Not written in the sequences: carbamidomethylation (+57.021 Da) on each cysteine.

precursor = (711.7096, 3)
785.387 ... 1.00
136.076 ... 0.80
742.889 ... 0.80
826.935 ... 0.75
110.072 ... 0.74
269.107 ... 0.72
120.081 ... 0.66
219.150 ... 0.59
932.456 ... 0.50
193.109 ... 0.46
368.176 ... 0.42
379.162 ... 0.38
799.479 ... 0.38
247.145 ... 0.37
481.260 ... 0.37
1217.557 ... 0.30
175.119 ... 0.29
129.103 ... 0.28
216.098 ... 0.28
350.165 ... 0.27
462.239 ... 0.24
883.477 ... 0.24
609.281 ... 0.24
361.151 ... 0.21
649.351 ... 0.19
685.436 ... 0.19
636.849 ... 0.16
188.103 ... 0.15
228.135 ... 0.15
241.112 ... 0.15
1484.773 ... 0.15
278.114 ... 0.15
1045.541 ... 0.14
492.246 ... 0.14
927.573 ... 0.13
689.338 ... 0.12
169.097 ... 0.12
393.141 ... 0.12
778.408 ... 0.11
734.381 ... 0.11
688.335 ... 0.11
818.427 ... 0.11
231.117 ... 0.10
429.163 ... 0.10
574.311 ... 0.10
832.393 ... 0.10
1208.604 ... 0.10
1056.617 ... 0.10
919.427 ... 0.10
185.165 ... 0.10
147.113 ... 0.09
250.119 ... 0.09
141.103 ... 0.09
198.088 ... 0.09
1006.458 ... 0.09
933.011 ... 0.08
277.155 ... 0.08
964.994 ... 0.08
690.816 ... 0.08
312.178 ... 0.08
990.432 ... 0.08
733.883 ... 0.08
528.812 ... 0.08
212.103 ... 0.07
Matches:
1. HMVLPAPDTDEKNGLNLLR (0.99)
Formula: C92H153N27O29S | Calculated mass: 2132.1048 Da | Mass error: +1.0 ppm | Share of listed intensity explained: 46% | From protein: Stalled ribosome sensor GCN1 (GCN1, Q92616) | Taxon: Homo sapiens | Measured neutral mass: 2132.107 Da
Fragment assignments: 175.119 [y1] | 685.436 [y6] | 799.479 [y7] | 927.573 [y8] | 1056.617 [y9] | 528.812 [y9^2] | 636.849 [y11^2] | 1484.773 [y13] | 742.889 [y13^2] | 778.408 [y14^2] | 826.935 [y15^2] | 883.477 [y16^2] | 933.011 [y17^2] | 269.107 [b2] | 368.176 [b3] | 481.260 [b4] | 649.351 [b6] | 733.883 [y13-H2O^2] | 734.381 [y13-NH3^2] | 818.427 [y15-NH3^2] | 350.165 [b3-H2O] | 241.112 [a2] | 141.103 [internal PA-CO] | 169.097 [internal PA] | 228.135 [internal LN] | 231.117 [internal MV] | 429.163 [internal PDTD] | 110.072 [H immonium]

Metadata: Sampled organism(s): Homo sapiens. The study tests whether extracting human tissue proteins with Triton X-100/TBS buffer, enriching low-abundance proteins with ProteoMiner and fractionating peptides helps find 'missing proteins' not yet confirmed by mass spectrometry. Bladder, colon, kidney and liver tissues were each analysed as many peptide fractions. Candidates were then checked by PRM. Experimental condition: material: bladder tissue; method: LC-MS/MS, Q Exactive HF. MS/MS fragmentation: HCD.